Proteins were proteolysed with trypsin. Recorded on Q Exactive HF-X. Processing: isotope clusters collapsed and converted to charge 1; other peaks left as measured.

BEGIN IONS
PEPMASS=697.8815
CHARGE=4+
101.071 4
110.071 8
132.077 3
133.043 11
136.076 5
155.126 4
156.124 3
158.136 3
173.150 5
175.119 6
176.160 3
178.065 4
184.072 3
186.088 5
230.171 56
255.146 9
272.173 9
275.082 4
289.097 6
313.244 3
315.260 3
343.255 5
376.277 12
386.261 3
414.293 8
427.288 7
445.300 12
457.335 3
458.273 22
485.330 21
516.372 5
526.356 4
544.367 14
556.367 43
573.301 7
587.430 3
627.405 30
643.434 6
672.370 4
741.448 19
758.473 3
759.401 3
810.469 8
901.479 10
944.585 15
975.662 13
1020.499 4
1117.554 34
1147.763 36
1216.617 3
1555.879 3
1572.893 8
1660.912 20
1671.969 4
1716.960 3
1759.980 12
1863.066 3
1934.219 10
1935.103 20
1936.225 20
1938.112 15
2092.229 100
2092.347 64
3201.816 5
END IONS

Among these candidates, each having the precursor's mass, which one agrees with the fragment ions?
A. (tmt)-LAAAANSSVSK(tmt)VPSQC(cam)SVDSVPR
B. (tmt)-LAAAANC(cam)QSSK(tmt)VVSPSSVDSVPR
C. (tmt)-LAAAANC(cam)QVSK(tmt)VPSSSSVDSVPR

The peptide is (tmt)-LAAAANC(cam)QVSK(tmt)VPSSSSVDSVPR (C). b and y ions matched to peaks: 12 for A, 14 for B and 20 for C.

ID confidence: 0.99
Fragment ions: imm Q (101.071) | imm C(cam) (133.043) | y1 (175.119) | intact tag (230.171) | y2-NH3 (255.146) | y2 (272.173) | a1 (315.260) | b1 (343.255) | b2 (414.293) | a3 (457.335) | y4 (458.273) | b3 (485.330) | VSK(tmt)-H2O internal (526.356) | VSK(tmt) internal (544.367) | b4 (556.367) | y5 (573.301) | b5 (627.405) | VSK(tmt)V internal (643.434) | y6 (672.370) | b6 (741.448) | y7 (759.401) | b7 (901.479) | y10 (1020.499) | y11 (1117.554) | y12 (1216.617) | b11-NH3 (1555.879) | b11 (1572.893) | y14 (1660.912) | b12 (1671.969) | y15 (1759.980)